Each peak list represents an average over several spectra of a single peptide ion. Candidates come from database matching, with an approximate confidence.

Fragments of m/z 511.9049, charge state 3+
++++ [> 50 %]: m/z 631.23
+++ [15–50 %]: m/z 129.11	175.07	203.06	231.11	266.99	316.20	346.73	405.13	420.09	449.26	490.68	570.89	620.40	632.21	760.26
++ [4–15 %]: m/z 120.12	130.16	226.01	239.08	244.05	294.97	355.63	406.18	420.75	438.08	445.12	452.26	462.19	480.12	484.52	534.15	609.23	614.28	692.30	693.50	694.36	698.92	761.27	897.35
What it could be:
  M[Oxidation]FVDKHEPETER	high
PTMs: oxidation on M1 | Theoretical neutral mass: 1532.6929 Da | Intensity explained: 60% | Cleavages seen: 8 of 11 | Residues whose order the peaks leave open: M1-F2, D4-K5, T10-E11
Labelled peaks: [(120.12, "imm F"), (175.07, "y1+"), (203.06, "y3++"), (266.99, "a2+"), (294.97, "b2+"), (316.20, "y5++"), (405.13, "y3+"), (449.26, "y7++"), (452.26, "b7++"), (534.15, "y4+"), (570.89, "y9++"), (609.23, "a5+"), (614.28, "y5-NH3+"), (620.40, "y10++"), (631.23, "y5+"), (632.21, "y5+ isotope"), (760.26, "y6+"), (761.27, "y6+ isotope"), (897.35, "y7+")]

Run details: The sample analysed here came from Zea mays. Fragmentation = HCD. Fragment masses are of low resolution, good to about 0.5 m/z.